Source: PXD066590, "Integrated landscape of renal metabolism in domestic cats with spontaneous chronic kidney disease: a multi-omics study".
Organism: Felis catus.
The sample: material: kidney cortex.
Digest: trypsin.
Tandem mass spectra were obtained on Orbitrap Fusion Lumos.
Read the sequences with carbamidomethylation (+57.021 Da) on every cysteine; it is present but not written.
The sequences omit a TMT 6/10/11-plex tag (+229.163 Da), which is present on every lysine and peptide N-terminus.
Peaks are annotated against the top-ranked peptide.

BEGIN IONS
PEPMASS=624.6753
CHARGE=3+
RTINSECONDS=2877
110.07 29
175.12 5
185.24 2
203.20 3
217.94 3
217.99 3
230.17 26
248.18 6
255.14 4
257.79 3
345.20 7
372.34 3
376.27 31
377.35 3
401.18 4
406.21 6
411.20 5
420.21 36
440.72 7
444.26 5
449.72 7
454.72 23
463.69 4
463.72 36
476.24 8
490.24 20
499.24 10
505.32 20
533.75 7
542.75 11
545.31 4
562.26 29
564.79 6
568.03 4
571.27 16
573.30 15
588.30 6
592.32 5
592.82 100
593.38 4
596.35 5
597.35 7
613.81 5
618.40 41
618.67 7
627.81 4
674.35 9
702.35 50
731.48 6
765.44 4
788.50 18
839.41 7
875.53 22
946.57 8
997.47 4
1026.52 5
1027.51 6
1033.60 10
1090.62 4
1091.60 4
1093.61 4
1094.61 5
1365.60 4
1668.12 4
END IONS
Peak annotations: 376.27 is y1 +K, 505.32 is y2 +E, 618.40 is y3 +L, 731.48 is y4 +I, 788.50 is y5 +G, 875.53 is y6 +S, 946.57 is y7 +A, 1033.60 is y8 +S, 345.20 is b1 +D, 444.26 is b2 +V, 573.30 is b3 +E, 702.35 is b4 +E, 839.41 is b5 +H, 420.21 is b5^2+, 463.72 is b6^2+ +S, 997.47 is b7 +A, 499.24 is b7^2+, 542.75 is b8^2+ +S, 571.27 is b9^2+ +G, 627.81 is b10^2+ +I, 411.20 is b5-H2O^2+, 454.72 is b6-H2O^2+, 490.24 is b7-H2O^2+, 533.75 is b8-H2O^2+, 562.26 is b9-H2O^2+, 545.31 is a3, 674.35 is a4, 618.67 is prec-H2O^3+, 110.07 is Imm-H, 230.17 is tag ion
Peptide matches:
#1 DVEEHSASGILEK, confident
Modified residues: only the fixed ones
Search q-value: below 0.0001
Protein match: Anion exchange protein (SLC4A1, A0ABI7ZBZ1)
Precursor neutral mass: 1871.004 Da